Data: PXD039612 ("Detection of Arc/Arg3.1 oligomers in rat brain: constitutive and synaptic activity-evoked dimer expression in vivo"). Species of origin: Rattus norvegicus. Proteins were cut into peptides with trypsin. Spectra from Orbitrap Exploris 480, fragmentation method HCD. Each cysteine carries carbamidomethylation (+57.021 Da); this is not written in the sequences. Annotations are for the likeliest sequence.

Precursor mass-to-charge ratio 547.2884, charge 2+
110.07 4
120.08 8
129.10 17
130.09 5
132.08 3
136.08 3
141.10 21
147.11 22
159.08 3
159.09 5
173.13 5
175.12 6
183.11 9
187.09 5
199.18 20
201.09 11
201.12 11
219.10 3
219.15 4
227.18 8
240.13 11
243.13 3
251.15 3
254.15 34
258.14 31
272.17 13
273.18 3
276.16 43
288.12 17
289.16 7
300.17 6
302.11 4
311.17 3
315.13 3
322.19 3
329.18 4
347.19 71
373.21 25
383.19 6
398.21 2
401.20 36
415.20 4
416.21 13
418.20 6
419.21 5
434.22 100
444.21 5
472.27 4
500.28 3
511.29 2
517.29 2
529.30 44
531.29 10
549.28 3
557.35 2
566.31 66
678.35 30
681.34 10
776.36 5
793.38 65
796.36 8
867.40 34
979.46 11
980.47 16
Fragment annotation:
175.12	y1
322.19	y2
566.31	y4
681.34	y5
796.36	y6
867.40	y7
227.18	b2
549.28	y4-NH3
199.18	a2
120.08	imm(F)
Peptide: LLADDPFFR
How sure: 99%
Modifications: none
Elemental formula: C52H76N12O14
Error: +1.7 ppm
Intensity explained: 17%
Precursor neutral mass: 1092.562 Da
Residues whose order the peaks leave open: P6-F7